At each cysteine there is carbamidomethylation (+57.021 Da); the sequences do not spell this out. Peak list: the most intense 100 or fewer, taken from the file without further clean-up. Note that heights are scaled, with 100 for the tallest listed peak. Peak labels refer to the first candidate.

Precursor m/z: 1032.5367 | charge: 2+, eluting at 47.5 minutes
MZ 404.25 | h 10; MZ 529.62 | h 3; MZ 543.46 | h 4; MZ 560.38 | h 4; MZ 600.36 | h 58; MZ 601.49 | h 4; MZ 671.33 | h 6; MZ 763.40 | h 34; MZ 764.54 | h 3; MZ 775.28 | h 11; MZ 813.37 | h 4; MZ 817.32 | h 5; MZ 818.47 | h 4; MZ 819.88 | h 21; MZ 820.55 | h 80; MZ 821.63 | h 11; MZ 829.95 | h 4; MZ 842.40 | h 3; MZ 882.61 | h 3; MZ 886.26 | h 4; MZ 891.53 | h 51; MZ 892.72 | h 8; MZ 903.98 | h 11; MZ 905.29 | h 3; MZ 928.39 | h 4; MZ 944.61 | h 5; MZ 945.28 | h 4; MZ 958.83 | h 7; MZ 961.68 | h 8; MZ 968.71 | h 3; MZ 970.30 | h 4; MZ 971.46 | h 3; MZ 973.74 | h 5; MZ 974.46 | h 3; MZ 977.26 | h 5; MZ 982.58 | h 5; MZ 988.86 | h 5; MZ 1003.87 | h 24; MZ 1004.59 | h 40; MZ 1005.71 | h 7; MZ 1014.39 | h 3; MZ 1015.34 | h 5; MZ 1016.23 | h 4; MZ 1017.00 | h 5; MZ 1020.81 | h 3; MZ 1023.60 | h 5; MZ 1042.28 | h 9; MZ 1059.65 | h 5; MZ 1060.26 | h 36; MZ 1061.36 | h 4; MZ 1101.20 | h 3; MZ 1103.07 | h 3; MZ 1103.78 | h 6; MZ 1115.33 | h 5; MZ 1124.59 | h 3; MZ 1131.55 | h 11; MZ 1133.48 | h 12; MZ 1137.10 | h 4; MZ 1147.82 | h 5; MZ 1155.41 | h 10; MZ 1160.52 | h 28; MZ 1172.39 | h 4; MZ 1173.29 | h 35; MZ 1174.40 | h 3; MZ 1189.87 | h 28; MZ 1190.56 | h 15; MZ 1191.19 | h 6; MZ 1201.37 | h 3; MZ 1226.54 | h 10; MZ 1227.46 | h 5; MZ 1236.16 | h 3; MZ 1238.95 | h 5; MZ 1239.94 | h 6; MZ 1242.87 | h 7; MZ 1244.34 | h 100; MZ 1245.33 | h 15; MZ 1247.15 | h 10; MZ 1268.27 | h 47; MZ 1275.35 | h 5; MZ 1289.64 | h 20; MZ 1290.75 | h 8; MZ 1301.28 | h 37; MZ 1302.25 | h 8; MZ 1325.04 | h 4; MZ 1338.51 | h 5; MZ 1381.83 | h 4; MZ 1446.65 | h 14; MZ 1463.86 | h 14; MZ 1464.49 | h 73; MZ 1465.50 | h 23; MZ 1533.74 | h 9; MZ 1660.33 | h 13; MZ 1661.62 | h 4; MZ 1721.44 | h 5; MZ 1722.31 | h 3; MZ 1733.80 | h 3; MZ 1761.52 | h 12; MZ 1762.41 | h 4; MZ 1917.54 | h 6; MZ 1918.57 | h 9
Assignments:
404.25  y4
600.36  y6
601.49  y6 M+1
763.40  y7
764.54  y7 M+1
775.28  b7
820.55  y8
821.63  y8 M+1
886.26  b8-H2O
891.53  y9
892.72  y9 M+1
903.98  b8
1003.87  y19++
1004.59  y10
1005.71  y10 M+1
1042.28  b10-H2O
1060.26  b10
1061.36  b10 M+1
1155.41  b11-H2O
1160.52  y12
1173.29  b11
1174.40  b11 M+1
1226.54  b12-H2O
1227.46  b12-H2O M+1
1244.34  b12
1245.33  b12 M+1
1289.64  y13
1290.75  y13 M+1
1301.28  b13
1302.25  b13 M+1
1446.65  b14-H2O
1464.49  b14
1465.50  b14 M+1
1533.74  y15
1761.52  b17
1762.41  b17 M+1
Possible identities:
1) GLEACMIEGVLAGYPVTGVK: 0.90
Modifications: only the fixed ones
Calculated mass: 2063.0431 Da
Precursor error: +7.6 ppm
Bonds covered: 11 of 19
Measured neutral mass: 2063.059 Da
Stretches of unproven order: L2-C5, M6-I7, G9-V10, P15-V16, G18-K20

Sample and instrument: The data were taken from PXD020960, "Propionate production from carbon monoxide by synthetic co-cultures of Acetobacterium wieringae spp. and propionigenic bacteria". The study covers Acetobacterium wieringae and Anaerotignum neopropionicum DSM 3847. Sample conditions: strain: Acetobacterium wieringae strain JM + Anaerotignum neopropionicum DSM 3847; material: cell pellet; treatment: carbon monoxide with 20 mM acetate; medium: basal medium with 1 mM formate, 0.1 g/L yeast extract, 20 mM acetate, CO/N2/CO2 (50:30:20) headspace; time: day 4; extract: SDS lysate, in-gel trypsin digest; fraction: gel slice 2. Digestion of the proteins employed trypsin. The instrument in this experiment was LTQ Orbitrap; ions were fragmented by CID. Fragments were measured at unit resolution, so match them within 0.5 m/z.